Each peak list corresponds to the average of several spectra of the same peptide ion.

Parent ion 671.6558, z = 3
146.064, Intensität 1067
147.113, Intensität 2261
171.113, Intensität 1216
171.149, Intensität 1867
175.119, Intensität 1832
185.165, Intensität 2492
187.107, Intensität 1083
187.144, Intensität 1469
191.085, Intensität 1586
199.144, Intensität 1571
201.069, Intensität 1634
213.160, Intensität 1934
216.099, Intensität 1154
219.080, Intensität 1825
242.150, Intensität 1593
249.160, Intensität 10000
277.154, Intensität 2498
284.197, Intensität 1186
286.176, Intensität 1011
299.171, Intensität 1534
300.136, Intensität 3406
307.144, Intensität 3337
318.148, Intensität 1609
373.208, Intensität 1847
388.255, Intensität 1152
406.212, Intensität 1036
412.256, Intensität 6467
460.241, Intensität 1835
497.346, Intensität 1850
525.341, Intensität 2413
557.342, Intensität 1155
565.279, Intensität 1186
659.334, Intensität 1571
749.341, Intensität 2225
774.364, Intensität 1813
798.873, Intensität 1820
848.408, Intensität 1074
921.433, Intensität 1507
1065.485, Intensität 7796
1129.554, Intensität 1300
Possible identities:
#1 MSVVVAENTEHHQL[+31.9898]VC[+57.0215]K - strong
Modifications: dioxidation on L14 and carbamidomethylation on C16
Elemental formula: C83H137N25O29S2
Explained intensity: 37%
Bond coverage: 7 of 16
From protein: Magnesium-transporting ATPase, P-type 1 (mgtA, P0ABB8)
Order taken from the database: M1-S2, A6-L14
Peak labels:
146.064, Intensität 1067 <?>
147.113, Intensität 2261 <y1>
171.113, Intensität 1216 <?>
171.149, Intensität 1867 <?>
175.119, Intensität 1832 <?>
185.165, Intensität 2492 <?>
187.107, Intensität 1083 <?>
187.144, Intensität 1469 <?>
191.085, Intensität 1586 <a2>
199.144, Intensität 1571 <?>
201.069, Intensität 1634 <b2-H2O>
213.160, Intensität 1934 <?>
216.099, Intensität 1154 <?>
219.080, Intensität 1825 <b2>
242.150, Intensität 1593 <?>
249.160, Intensität 10000 <?>
277.154, Intensität 2498 <?>
284.197, Intensität 1186 <?>
286.176, Intensität 1011 <internal SVV>
299.171, Intensität 1534 <?>
300.136, Intensität 3406 <b3-H2O>
307.144, Intensität 3337 <y2>
318.148, Intensität 1609 <b3>
373.208, Intensität 1847 <internal QL[+31.9898]V>
388.255, Intensität 1152 <?>
406.212, Intensität 1036 <y3>
412.256, Intensität 6467 <?>
460.241, Intensität 1835 <?>
497.346, Intensität 1850 <?>
525.341, Intensität 2413 <?>
557.342, Intensität 1155 <?>
565.279, Intensität 1186 <?>
659.334, Intensität 1571 <?>
749.341, Intensität 2225 <y12++>
774.364, Intensität 1813 <?>
798.873, Intensität 1820 <y13++>
848.408, Intensität 1074 <y14++>
921.433, Intensität 1507 <?>
1065.485, Intensität 7796 <y8-NH3>
1129.554, Intensität 1300 <?>

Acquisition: Derived from Escherichia coli. Fragmented by HCD.